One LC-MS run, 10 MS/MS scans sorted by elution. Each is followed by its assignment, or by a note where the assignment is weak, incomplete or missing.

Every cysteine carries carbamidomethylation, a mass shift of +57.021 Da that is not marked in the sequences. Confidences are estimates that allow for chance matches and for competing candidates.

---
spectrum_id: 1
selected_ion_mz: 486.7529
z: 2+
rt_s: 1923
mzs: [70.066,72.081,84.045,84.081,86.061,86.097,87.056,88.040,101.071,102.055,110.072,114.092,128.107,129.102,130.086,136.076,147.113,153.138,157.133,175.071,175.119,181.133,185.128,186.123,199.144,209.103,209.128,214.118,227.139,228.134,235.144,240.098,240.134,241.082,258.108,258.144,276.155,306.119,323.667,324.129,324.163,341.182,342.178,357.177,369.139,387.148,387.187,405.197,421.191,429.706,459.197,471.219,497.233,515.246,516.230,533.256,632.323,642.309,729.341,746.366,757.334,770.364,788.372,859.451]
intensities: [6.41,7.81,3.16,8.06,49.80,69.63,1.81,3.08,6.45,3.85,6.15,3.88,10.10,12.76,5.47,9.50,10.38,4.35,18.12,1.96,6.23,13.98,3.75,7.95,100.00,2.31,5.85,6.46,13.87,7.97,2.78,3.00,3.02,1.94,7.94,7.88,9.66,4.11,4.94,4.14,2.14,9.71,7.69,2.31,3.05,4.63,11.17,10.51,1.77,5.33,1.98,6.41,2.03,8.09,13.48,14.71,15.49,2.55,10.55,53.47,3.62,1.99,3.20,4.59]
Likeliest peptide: [+42.0106]-AINVQEEK, probability 0.85 / something else, probability 0.15
From protein: Spectrin alpha chain, non-erythrocytic 1 (Sptan1, P16546) | Position in protein: 1493-1500 | Measured neutral mass: 971.491 Da
Peak identities:
m/z 72.081: imm. V
m/z 84.045: imm. E-H2O
m/z 84.081: imm. K-NH3
m/z 86.061: a1
m/z 86.097: imm. L/I
m/z 87.056: imm. N
m/z 101.071: imm. Q
m/z 102.055: imm. E
m/z 129.102: y1-H2O
m/z 130.086: y1-NH3
m/z 147.113: y1
m/z 186.123: internal-NV-CO
m/z 199.144: a2
m/z 209.128: b2-H2O
m/z 214.118: internal-NV
m/z 227.139: b2
m/z 228.134: internal-IN
m/z 240.098: internal-QE-H2O
m/z 258.108: internal-QE
m/z 258.144: y2-H2O
m/z 276.155: y2
m/z 341.182: b3
m/z 342.178: internal-NVQ
m/z 357.177: internal-VQE
m/z 369.139: internal-QEE-H2O
m/z 387.148: internal-QEE
m/z 387.187: y3-H2O
m/z 405.197: y3
m/z 471.219: internal-NVQE
m/z 515.246: y4-H2O
m/z 516.230: y4-NH3
m/z 533.256: y4
m/z 632.323: y5
m/z 729.341: y6-NH3
m/z 746.366: y6
m/z 859.451: y7

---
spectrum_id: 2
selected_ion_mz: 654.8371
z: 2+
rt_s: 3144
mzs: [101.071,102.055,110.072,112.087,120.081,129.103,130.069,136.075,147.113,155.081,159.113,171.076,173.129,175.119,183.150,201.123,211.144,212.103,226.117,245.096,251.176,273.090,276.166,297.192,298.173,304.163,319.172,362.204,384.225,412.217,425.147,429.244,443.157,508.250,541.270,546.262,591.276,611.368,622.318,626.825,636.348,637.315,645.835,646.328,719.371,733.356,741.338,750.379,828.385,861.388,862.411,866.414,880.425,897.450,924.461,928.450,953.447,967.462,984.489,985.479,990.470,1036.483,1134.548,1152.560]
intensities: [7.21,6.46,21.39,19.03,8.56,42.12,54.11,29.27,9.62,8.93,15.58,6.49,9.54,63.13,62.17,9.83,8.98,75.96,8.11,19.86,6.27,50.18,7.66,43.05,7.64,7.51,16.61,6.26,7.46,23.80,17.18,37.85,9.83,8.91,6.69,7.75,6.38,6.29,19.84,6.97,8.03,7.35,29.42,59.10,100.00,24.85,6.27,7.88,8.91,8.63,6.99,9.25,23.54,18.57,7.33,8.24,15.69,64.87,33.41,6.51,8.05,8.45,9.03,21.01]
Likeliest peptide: GGPISFSSSR[+14.0157]SGR, probability 0.50 / something else, probability 0.50
Measured neutral mass: 1307.660 Da
Peak identities:
m/z 112.087: imm. R-NH3
m/z 120.081: imm. F
m/z 175.119: y1
m/z 212.103: b3
m/z 319.172: y3
m/z 384.225: a5
m/z 412.217: b5
m/z 541.270: b6-H2O
m/z 645.835: p-H2O 2+
m/z 646.328: b7
m/z 733.356: b8
m/z 750.379: y7
m/z 880.425: y8-NH3
m/z 897.450: y8
m/z 967.462: y9-NH3
m/z 984.489: y9
m/z 1134.548: b12

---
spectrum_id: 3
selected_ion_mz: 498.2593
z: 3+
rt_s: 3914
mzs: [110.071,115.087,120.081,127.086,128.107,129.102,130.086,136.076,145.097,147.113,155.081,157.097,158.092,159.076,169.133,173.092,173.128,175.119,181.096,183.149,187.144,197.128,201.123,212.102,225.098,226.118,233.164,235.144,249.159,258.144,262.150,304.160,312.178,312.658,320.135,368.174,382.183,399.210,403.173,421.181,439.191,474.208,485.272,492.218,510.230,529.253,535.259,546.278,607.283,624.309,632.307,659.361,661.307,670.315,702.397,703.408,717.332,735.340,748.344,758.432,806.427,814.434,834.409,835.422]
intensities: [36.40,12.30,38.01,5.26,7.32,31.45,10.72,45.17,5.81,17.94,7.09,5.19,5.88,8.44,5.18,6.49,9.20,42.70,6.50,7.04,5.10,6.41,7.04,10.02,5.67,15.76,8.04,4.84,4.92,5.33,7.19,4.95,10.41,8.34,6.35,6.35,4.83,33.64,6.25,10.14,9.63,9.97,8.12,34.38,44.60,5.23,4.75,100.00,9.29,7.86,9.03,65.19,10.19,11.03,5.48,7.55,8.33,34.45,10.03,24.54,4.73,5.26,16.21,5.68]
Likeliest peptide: [+42.0106]-ASHTAPQVLFSHR, probability 0.75 / something else, probability 0.25
Measured neutral mass: 1491.756 Da
Peak identities:
m/z 110.071: imm. H
m/z 120.081: imm. F
m/z 158.092: y1-NH3
m/z 173.092: a2
m/z 175.119: y1
m/z 225.098: internal-SH
m/z 226.118: internal-PQ
m/z 312.178: y2
m/z 320.135: b3-H2O
m/z 368.174: b7 2+
m/z 382.183: y3-NH3
m/z 399.210: y3
m/z 421.181: b4-H2O
m/z 439.191: b4
m/z 492.218: b5-H2O
m/z 510.230: b5
m/z 529.253: y4-NH3
m/z 546.278: y4
m/z 607.283: b6
m/z 659.361: y5
m/z 717.332: b7-H2O
m/z 735.340: b7
m/z 758.432: y6
m/z 834.409: b8

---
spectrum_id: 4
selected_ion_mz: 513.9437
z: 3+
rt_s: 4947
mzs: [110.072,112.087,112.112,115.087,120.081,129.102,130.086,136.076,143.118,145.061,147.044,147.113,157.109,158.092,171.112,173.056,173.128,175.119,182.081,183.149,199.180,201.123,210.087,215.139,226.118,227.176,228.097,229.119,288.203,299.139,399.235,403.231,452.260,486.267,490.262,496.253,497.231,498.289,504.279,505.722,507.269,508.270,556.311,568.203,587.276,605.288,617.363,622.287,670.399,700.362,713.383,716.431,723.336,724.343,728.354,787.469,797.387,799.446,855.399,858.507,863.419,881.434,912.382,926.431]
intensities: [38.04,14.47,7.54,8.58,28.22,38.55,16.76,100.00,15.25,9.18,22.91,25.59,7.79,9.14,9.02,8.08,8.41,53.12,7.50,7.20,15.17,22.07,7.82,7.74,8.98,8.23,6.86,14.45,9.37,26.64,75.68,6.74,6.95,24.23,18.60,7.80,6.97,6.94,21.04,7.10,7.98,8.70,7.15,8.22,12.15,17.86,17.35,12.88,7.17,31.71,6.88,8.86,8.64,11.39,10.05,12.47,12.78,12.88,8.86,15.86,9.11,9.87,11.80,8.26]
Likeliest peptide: N[+0.9840]GTSALHAAVLSGNVK, probability 0.90
From protein: Ankyrin repeat domain 29 (Ankrd29, D3YVV3) | Position in protein: 242-257 | Measured neutral mass: 1538.809 Da
Peak identities:
m/z 110.072: imm. H
m/z 129.102: y1-H2O
m/z 130.086: y1-NH3
m/z 145.061: a2
m/z 147.113: y1
m/z 173.056: b2
m/z 399.235: y4-H2O
m/z 486.267: y5-H2O
m/z 498.289: y10 2+
m/z 504.279: y5
m/z 508.270: p-NH3 3+
m/z 617.363: y6
m/z 716.431: y7
m/z 787.469: y8
m/z 858.507: y9

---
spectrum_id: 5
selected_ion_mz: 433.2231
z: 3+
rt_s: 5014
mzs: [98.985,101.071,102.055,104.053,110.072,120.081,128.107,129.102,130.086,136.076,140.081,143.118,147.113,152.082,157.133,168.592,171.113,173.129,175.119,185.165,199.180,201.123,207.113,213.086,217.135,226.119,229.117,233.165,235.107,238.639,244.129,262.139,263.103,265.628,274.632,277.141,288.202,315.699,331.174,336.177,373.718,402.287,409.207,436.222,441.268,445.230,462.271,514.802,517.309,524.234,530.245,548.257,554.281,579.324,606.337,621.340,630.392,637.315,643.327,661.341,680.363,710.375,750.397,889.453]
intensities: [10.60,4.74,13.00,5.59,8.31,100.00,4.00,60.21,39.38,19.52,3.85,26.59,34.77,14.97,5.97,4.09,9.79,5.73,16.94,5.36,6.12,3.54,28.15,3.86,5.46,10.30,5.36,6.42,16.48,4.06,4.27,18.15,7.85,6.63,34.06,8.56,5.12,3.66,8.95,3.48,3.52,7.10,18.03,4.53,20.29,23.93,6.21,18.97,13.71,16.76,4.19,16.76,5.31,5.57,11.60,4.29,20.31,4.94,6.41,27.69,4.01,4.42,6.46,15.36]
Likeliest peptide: [+42.0106]-HRPDLIDFDK, probability 0.85 / something else, probability 0.15
Measured neutral mass: 1296.647 Da
Peak identities:
m/z 110.072: imm. H
m/z 120.081: imm. F
m/z 129.102: y1-H2O
m/z 130.086: y1-NH3
m/z 147.113: y1
m/z 152.082: a1
m/z 168.592: b2 2+
m/z 201.123: internal-DL-CO
m/z 213.086: internal-PD
m/z 229.117: internal-DL
m/z 235.107: internal-DF-CO
m/z 244.129: y2-H2O
m/z 262.139: y2
m/z 263.103: internal-DF
m/z 265.628: b4-H2O 2+
m/z 274.632: b4 2+
m/z 331.174: b5 2+
m/z 336.177: b2
m/z 409.207: y3
m/z 436.222: b7-H2O 2+
m/z 445.230: b7 2+
m/z 524.234: y4
m/z 530.245: b4-H2O
m/z 548.257: b4
m/z 554.281: internal-PDLID
m/z 637.315: y5
m/z 643.327: b5-H2O
m/z 661.341: b5
m/z 750.397: y6
m/z 889.453: b7

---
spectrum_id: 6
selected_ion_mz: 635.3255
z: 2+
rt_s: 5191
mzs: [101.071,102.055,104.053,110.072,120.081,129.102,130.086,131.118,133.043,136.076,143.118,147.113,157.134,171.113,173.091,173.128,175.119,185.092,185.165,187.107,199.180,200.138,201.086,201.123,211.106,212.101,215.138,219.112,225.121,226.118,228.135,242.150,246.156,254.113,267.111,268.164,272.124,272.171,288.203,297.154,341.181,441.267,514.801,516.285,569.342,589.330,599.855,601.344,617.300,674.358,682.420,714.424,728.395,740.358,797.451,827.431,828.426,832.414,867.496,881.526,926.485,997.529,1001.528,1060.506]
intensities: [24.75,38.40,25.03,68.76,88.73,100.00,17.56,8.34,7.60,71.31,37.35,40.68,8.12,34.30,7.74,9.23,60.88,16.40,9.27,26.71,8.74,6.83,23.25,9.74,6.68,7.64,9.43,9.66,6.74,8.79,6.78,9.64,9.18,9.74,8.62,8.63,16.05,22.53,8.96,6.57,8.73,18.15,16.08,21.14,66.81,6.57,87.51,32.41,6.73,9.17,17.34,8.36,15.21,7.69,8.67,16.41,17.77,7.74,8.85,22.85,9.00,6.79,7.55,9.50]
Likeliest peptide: EAAAEDIPSLPR picked at isotope +1, probability 0.99
From protein: Phospholipase D2 (Pld2, P97813) | Position in protein: 138-149 | Measured neutral mass: 1268.636 Da (M+1 peak)
Peak identities:
m/z 102.055: a1
m/z 173.091: a2
m/z 175.119: y1
m/z 201.086: b2
m/z 254.113: b3-H2O
m/z 272.124: b3
m/z 272.171: y2
m/z 569.342: y5
m/z 682.420: y6
m/z 797.451: y7
m/z 926.485: y8
m/z 997.529: y9

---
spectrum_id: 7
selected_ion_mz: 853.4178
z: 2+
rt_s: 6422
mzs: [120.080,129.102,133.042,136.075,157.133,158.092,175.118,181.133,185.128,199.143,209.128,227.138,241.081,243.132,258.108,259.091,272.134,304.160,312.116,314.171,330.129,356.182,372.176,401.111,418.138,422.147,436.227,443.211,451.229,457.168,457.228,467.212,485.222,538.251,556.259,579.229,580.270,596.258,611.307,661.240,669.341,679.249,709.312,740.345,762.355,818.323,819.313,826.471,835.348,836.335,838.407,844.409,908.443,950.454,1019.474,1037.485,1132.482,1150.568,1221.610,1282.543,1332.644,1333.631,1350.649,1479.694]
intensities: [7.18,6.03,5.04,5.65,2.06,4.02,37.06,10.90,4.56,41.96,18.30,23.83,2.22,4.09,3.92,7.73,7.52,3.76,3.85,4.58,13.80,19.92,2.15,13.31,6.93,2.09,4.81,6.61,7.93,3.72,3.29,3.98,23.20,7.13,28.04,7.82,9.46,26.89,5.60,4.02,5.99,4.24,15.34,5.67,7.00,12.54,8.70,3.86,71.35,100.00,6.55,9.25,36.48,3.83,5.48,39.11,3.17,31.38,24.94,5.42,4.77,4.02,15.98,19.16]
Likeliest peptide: [+42.0106]-ALEEALEAKEEFER, probability 0.80 / something else, probability 0.20
Measured neutral mass: 1704.821 Da
Peak identities:
m/z 120.080: imm. F
m/z 157.133: internal-AL-CO
m/z 158.092: y1-NH3
m/z 175.118: y1
m/z 185.128: internal-AL
m/z 199.143: a2
m/z 209.128: b2-H2O
m/z 227.138: b2
m/z 241.081: internal-EE-H2O
m/z 243.132: internal-LE
m/z 259.091: internal-EE
m/z 304.160: y2
m/z 312.116: internal-EEA-H2O
m/z 314.171: internal-EAL
m/z 330.129: internal-EEA
m/z 356.182: b3
m/z 372.176: internal-LEE
m/z 443.211: internal-LEEA
m/z 451.229: y3
m/z 457.228: a4
m/z 467.212: b4-H2O
m/z 485.222: b4
m/z 538.251: b5-H2O
m/z 556.259: b5
m/z 580.270: y4
m/z 611.307: y10 2+
m/z 669.341: b6
m/z 709.312: y5
m/z 740.345: y12 2+
m/z 844.409: p-H2O 2+
m/z 908.443: y7
m/z 1019.474: y8-H2O
m/z 1037.485: y8
m/z 1150.568: y9
m/z 1221.610: y10
m/z 1332.644: y11-H2O
m/z 1333.631: y11-NH3
m/z 1350.649: y11
m/z 1479.694: y12

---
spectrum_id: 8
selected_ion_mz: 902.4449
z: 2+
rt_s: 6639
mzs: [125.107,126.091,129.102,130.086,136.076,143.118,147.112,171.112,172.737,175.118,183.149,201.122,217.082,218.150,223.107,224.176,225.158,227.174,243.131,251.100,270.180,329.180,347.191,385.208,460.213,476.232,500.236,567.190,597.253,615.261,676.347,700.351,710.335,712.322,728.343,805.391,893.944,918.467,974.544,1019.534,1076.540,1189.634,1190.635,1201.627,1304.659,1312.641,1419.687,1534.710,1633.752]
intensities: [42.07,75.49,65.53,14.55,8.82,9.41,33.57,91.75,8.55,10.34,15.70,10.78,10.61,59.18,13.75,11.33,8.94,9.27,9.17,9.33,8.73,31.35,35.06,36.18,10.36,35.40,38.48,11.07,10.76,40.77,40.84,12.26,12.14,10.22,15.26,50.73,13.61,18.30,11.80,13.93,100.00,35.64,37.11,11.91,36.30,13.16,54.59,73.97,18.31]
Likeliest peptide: [+42.0106]-KVDDDLGTIESLEEAK, probability 0.90
From protein: Myosin-10 (Myh10, Q61879) | Position in protein: 1379-1394 | Measured neutral mass: 1802.875 Da
Peak identities:
m/z 129.102: y1-H2O
m/z 130.086: y1-NH3
m/z 143.118: a1
m/z 147.112: y1
m/z 171.112: b1
m/z 201.122: y2-NH3
m/z 217.082: internal-ES
m/z 218.150: y2
m/z 243.131: internal-IE
m/z 270.180: b2
m/z 329.180: y3-H2O
m/z 347.191: y3
m/z 385.208: b3
m/z 476.232: y4
m/z 500.236: b4
m/z 597.253: b5-H2O
m/z 615.261: b5
m/z 676.347: y6
m/z 700.351: a6
m/z 710.335: y13 2+
m/z 728.343: b6
m/z 805.391: y7
m/z 893.944: p-NH3 2+
m/z 918.467: y8
m/z 1019.534: y9
m/z 1076.540: y10
m/z 1189.634: y11
m/z 1190.635: y11 M+1
m/z 1304.659: y12
m/z 1419.687: y13
m/z 1534.710: y14
m/z 1633.752: y15

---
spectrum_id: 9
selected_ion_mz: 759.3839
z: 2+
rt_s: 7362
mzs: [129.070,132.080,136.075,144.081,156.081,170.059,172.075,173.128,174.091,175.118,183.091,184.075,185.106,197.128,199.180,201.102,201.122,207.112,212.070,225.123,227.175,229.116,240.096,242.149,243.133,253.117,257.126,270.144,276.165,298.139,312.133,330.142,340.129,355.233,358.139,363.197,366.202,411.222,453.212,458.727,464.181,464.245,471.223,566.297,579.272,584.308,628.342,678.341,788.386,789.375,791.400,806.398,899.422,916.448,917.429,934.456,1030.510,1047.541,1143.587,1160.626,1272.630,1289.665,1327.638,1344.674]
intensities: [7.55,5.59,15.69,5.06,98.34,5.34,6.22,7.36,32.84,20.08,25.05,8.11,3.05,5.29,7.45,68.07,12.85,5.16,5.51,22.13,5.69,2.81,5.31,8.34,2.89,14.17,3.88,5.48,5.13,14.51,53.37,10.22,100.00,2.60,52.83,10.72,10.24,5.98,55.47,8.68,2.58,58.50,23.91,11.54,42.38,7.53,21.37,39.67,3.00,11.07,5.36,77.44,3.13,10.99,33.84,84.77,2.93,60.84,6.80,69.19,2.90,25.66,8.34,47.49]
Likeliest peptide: [+42.0106]-WELLQQVDTSTR, probability 0.80 / something else, probability 0.20
Measured neutral mass: 1516.753 Da
Peak identities:
m/z 175.118: y1
m/z 199.180: internal-LL-CO
m/z 201.102: a1
m/z 225.123: internal-EL-H2O
m/z 227.175: internal-LL
m/z 242.149: internal-LQ
m/z 243.133: internal-EL
m/z 257.126: internal-QQ
m/z 276.165: y2
m/z 330.142: a2
m/z 340.129: b2-H2O
m/z 355.233: internal-LLQ
m/z 358.139: b2
m/z 363.197: y3
m/z 453.212: b3-H2O
m/z 458.727: y8-H2O 2+
m/z 464.245: y4
m/z 471.223: b3
m/z 566.297: b4-H2O
m/z 579.272: y5
m/z 584.308: b4
m/z 678.341: y6
m/z 788.386: y7-H2O
m/z 789.375: y7-NH3
m/z 806.398: y7
m/z 916.448: y8-H2O
m/z 917.429: y8-NH3
m/z 934.456: y8
m/z 1030.510: y9-NH3
m/z 1047.541: y9
m/z 1160.626: y10
m/z 1272.630: y11-NH3
m/z 1289.665: y11

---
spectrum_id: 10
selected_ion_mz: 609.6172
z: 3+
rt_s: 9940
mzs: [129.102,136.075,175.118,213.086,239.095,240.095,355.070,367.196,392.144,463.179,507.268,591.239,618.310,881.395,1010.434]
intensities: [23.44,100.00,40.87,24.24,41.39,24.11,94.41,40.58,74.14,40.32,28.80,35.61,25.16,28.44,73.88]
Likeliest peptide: [+42.0106]-ADYAQLLEDMQNAFR, probability 0.90
From protein: V-type proton ATPase catalytic subunit A (Atp6v1a, P50516) | Position in protein: 599-613 | Measured neutral mass: 1825.830 Da
Peak identities:
m/z 136.075: imm. Y
m/z 175.118: y1
m/z 392.144: b3
m/z 463.179: b4
m/z 507.268: y4
m/z 591.239: b5
m/z 881.395: y7
m/z 1010.434: y8

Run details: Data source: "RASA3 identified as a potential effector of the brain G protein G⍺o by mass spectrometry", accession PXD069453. Sample organism: Mus musculus. The sample: material: whole brain lysate immunoprecipitate; treatment: anti-Gαo IP, GDP; dose: 100 µM nucleotide; extract: gel plug in-gel tryptic digest. Protease: trypsin. Source instrument: Q Exactive Plus.